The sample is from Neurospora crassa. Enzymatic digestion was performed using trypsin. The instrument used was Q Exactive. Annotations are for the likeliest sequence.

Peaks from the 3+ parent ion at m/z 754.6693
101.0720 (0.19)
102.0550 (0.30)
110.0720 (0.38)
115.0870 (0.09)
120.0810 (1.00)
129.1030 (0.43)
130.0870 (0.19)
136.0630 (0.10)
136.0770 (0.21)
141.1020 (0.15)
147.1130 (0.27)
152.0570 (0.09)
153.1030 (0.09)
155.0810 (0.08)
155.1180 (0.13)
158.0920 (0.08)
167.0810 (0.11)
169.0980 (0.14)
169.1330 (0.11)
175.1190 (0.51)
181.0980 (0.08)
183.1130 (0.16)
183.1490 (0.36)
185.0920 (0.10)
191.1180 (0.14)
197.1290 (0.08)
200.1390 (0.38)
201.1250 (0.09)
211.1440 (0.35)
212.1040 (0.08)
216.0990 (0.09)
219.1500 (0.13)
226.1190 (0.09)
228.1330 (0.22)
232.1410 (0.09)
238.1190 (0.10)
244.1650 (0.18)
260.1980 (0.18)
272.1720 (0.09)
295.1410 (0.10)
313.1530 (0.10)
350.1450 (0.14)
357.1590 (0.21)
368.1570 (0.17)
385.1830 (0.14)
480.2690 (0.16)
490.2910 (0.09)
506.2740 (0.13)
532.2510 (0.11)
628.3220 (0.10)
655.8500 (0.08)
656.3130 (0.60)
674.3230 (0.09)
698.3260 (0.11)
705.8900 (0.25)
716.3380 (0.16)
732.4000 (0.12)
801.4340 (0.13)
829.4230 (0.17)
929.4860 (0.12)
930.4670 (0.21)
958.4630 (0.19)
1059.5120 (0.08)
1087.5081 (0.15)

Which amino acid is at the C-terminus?
Lysine, i.e. K.

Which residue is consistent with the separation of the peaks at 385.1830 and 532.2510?
Subtraction gives 147.0680, which matches the residue mass of phenylalanine (F) (147.0684).

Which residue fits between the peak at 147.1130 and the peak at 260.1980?
The peaks are 113.0850 apart, matching leucine or isoleucine (L/I) with residue mass 113.0841.

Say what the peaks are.
101.0720 = imm Q, 102.0550 = imm E, 120.0810 = imm F, 129.1030 = y1-H2O, 130.0870 = y1-NH3, 147.1130 = y1, 260.1980 = y2, 368.1570 = b3-NH3, 385.1830 = b3, 490.2910 = y4, 532.2510 = b4, 698.3260 = b6-H2O, 716.3380 = b6, 829.4230 = b7, 930.4670 = y9-H3PO4, 958.4630 = b8, 1059.5120 = a9, 1087.5081 = b9

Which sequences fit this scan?
[+42.0106]-ADRFPSLEEFDS[+79.9663]GAQTEIK
Reliability: high, 98%

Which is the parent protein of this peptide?
Clathrin light chain (NCU04115, Q1K7N3), residues 2 to 20.

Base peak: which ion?
That's imm F at m/z 120.0810, in other words the immonium ion of phenylalanine.

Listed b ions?
b3, b4, b6, b7, b8 and b9.

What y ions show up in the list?
y1, y2 and y4.